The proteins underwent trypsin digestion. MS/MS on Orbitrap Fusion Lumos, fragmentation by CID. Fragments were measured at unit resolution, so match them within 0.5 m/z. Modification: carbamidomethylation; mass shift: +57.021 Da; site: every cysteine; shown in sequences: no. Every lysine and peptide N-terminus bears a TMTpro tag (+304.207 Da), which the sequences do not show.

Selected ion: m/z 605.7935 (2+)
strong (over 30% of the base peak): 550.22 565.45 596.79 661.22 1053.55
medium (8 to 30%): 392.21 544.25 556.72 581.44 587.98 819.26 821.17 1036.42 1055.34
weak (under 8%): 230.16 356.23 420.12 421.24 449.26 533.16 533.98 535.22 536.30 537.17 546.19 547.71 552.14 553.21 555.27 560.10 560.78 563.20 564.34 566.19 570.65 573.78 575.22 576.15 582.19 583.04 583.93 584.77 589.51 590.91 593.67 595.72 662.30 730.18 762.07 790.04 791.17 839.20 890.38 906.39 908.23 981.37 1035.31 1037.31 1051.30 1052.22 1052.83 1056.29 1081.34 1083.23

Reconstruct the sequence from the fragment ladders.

For precursor m/z 605.7935 and charge 2+: neutral mass 1209.572 Da.

b series, reading in from the N-terminus, initial value a proton (1.007):
b1 392.21: +391.20 = S with the terminal +304.21
b2 449.26: +57.05 = G
b4 661.22: +211.96 = maybe D + P, or L/I + V; order not shown
b5 821.17: +159.95 = C(+57.02)
b6 908.23: +87.06 = S
b7 1036.42: +128.19 = Q
(MH+ - H2O) less the final b ion: 156.15 = R

Together the steps give SG<211.96>CSQR, with each open stretch written as its mass.

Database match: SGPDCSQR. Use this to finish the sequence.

PD accounts for the 211.96 gap (calc. 212.080).
Peptide mass: 1209.573 Da (calculated).

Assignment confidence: 99%
Peak labels: b_1 392.21, b_2 449.26, y_4-17 533.16, y_4-17+i 533.98, y_4 550.22, precursor-18^2 596.79, b_4 661.22, b_4+i 662.30, y_7 819.26, b_5 821.17, b_6-18 890.38, b_6 908.23, b_7 1036.42, b_7+i 1037.31